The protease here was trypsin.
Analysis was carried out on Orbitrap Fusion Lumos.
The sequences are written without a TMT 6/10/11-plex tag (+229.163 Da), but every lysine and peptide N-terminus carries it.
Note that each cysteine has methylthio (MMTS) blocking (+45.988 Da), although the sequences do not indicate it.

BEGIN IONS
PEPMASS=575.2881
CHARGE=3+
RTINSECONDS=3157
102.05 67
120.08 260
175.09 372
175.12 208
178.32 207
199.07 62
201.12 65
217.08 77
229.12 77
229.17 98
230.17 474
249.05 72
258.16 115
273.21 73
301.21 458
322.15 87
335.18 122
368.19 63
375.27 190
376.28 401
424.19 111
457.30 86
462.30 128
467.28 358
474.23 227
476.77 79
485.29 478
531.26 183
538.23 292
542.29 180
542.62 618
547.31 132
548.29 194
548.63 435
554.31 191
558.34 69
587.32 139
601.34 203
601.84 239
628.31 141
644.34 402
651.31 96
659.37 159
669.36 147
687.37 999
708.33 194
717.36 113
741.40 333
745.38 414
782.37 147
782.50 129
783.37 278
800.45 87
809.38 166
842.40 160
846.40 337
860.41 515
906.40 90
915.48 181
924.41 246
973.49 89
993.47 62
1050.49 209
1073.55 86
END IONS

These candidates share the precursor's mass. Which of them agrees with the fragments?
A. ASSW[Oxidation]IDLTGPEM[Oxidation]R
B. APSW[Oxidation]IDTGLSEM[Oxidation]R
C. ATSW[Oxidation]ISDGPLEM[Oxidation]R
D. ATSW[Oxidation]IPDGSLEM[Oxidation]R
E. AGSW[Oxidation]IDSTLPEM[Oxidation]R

APSW[Oxidation]IDTGLSEM[Oxidation]R, choice B. The counts of b and y ions that match are 3 for A, 13 for B, 3 for C, 6 for D and 3 for E.

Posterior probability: 90%
Interpreted peaks: 687.37 (b4); 860.41 (y8-CH4SO); 485.29 (b3); 230.17 (tag ion); 301.21 (b1); 745.38 (y7-CH4SO); 644.34 (y6-CH4SO); 467.28 (b3-H2O); 538.23 (y4); 924.41 (y8); 474.23 (y4-CH4SO); 175.12 (y1); 708.33 (y6); 915.48 (b6); 809.38 (y7); 659.37 (a4); 669.36 (b4-H2O); 587.32 (y5-CH4SO); 258.16 (y2-CH4SO); 651.31 (y5); 906.40 (y8-H2O); 973.49 (y9-CH4SO); 800.45 (b5); 322.15 (y2); 1073.55 (b8); 457.30 (a3); 273.21 (a1); 102.05 (immonium E)